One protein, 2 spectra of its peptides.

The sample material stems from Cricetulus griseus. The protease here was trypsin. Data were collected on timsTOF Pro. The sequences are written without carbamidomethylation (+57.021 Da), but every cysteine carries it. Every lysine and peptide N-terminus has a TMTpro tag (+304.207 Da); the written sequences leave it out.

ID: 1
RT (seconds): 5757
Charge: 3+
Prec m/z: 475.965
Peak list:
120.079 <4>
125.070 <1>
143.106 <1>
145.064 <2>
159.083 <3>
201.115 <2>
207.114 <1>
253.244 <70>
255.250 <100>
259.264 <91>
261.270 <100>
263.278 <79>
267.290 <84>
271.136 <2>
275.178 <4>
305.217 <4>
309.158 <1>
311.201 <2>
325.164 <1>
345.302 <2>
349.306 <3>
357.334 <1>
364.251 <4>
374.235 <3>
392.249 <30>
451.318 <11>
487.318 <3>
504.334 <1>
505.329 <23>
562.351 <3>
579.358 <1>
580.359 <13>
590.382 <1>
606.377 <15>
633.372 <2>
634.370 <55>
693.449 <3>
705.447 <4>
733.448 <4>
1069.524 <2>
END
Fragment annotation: 451.318: y1 +K | 580.359: y2 +E | 693.449: y3 +I | 392.249: b1 +S | 505.329: b2 +I | 634.370: b3 +E | 733.448: b4 +V | 562.351: y2-H2O | 487.318: b2-H2O | 364.251: a1 | 606.377: a3 | 705.447: a4
Top candidate: SIEVIEK (0.99)

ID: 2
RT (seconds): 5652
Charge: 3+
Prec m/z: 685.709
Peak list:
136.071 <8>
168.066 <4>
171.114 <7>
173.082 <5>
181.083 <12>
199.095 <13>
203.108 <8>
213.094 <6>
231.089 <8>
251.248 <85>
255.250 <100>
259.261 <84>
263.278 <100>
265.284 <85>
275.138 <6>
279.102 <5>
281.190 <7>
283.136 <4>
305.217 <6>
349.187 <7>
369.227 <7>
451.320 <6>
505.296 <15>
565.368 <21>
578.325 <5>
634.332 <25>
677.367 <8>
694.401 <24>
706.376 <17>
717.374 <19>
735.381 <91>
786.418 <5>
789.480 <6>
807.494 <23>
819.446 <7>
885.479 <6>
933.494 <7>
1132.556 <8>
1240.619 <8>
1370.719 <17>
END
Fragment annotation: 451.320: y1 +K | 565.368: y2 +N | 694.401: y3 +E | 807.494: y4 +L | 505.296: b2 +AE | 634.332: b3 +E | 735.381: b4 +T | 933.494: b6 +PT | 677.367: y3-NH3 | 789.480: y4-H2O | 717.374: b4-H2O | 305.217: tag ion
Top candidate: AEETPTESVLENK (0.99)

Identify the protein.
Nuclear autoantigenic sperm protein (Nasp, A0A8C2QDE0).

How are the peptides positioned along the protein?
AEETPTESVLENK (472-484), SIEVIEK (592-598).

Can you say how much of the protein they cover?
They account for 20 of the protein's 777 residues (3%).